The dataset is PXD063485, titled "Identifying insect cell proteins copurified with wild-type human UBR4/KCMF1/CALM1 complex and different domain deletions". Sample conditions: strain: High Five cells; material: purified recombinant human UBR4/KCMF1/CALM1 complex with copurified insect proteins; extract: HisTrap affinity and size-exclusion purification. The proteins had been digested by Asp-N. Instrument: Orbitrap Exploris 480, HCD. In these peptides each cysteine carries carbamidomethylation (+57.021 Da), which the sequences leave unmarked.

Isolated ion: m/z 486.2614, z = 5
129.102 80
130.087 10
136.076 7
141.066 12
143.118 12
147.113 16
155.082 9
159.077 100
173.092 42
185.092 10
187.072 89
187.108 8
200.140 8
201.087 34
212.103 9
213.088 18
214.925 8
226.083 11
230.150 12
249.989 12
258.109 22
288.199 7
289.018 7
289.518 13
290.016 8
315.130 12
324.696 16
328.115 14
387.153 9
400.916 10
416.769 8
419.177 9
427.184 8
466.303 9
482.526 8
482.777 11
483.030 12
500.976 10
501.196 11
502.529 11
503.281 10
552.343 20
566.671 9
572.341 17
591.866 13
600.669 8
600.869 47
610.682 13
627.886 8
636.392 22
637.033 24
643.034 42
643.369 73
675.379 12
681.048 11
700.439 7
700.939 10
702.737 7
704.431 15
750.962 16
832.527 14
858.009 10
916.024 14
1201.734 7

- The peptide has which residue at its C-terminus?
  Lysine, i.e. K.

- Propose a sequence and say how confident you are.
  {"DAAENPDDVTKAPTAVKETKAKK": "99%"}

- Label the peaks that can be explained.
  129.10 → y1-18
130.09 → y1-17
147.11 → y1
155.08 → int(TA-18)
159.08 → a2
173.09 → int(TA)
185.09 → int(PD-28)
187.07 → b2
200.14 → int(KA)
201.09 → int(AE)
212.10 → int(NP)
213.09 → int(PD)
230.15 → int(TK)
258.11 → b3
288.20 → y5(2+)
315.13 → int(AEN)
328.12 → int(PDD)
387.15 → b4
400.92 → y11(3+)
416.77 → y7(2+)
427.18 → int(PDDV)
466.30 → y8(2+)
500.98 → y14(3+)
501.20 → b5
552.34 → y10(2+)
572.34 → y16(3+)
591.87 → y11-18(2+)
600.87 → y11(2+)
610.68 → y17(3+)
636.39 → y12(2+)
643.03 → y18(3+)
643.37 → y18(3+) M+1
681.05 → y19(3+)
700.44 → y13(2+)
700.94 → y13(2+) M+1
704.43 → y6
750.96 → y14(2+)
832.53 → y7
858.01 → y16(2+)